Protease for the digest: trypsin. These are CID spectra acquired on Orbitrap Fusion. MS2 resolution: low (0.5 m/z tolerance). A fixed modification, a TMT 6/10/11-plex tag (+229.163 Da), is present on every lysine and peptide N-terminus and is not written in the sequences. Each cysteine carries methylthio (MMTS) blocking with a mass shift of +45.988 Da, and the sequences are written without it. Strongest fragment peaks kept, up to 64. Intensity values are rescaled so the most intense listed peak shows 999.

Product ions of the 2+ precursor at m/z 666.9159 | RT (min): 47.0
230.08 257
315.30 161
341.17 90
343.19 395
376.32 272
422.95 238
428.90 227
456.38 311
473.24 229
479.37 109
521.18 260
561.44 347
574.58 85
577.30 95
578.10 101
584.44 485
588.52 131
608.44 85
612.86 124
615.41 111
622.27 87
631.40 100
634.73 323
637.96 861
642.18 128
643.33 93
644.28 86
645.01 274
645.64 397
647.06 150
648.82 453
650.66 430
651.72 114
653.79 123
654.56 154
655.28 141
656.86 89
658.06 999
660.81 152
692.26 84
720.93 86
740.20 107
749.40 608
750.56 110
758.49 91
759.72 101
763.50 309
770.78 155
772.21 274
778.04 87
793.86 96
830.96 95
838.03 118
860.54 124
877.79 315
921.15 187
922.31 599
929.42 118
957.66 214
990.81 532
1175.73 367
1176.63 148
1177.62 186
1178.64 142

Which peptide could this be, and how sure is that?
#1 LLQSTGQK (prob. 0.95)

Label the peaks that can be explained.
315.30 -> a1, 343.19 -> b1, 376.32 -> y1, 456.38 -> b2, 561.44 -> y3, 584.44 -> b3, 658.06 -> parent-H2O²⁺, 749.40 -> y5, 750.56 -> y5 iso1, 860.54 -> y6-NH3, 877.79 -> y6, 957.66 -> b7, 990.81 -> y7

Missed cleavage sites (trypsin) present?
None were missed.